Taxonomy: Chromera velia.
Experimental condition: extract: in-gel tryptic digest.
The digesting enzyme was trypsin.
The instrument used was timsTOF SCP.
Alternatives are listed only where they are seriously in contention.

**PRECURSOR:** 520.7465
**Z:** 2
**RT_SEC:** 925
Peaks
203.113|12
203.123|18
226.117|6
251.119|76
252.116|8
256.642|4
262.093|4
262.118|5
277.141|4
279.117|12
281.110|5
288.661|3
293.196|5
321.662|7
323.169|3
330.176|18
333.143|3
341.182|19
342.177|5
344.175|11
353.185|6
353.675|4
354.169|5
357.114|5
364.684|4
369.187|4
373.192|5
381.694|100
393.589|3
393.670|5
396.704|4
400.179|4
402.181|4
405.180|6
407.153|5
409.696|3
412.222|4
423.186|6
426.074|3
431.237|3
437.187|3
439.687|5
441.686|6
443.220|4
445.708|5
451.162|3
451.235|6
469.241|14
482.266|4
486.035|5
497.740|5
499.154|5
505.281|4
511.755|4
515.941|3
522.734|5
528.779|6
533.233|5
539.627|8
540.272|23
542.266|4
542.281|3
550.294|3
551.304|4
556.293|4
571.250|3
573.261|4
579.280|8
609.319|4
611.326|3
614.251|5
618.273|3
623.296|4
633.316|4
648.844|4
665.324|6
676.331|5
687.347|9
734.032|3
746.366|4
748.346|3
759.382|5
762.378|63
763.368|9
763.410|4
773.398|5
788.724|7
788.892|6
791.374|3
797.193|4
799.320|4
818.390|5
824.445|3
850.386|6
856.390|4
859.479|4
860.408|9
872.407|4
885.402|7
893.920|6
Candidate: FMPDKQAFG
Conf.: strong, 90%
Competing matches: none
Modifications: none | Theoretical neutral mass: 1039.4797 Da | Mass error: -1.2 ppm | Backbone bonds with an ion: 4 of 8 | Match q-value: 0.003 | Protein: photosystem I (psaB, D9IXI4) | Location: 954-962 | Neutral mass: 1039.478 Da | Order not fixed by the main ion series: F1-M2, K5-A7, F8-G9
Labelled peaks: 251.119: a2; 279.117: b2; 341.182: internal PDK; 381.694: y7^2+; 405.180: y4-17; 409.696: b7^2+; 469.241: internal PDKQ; 550.294: y5; 665.324: y6; 687.347: internal PDKQAF; 762.378: y7; 818.390: b7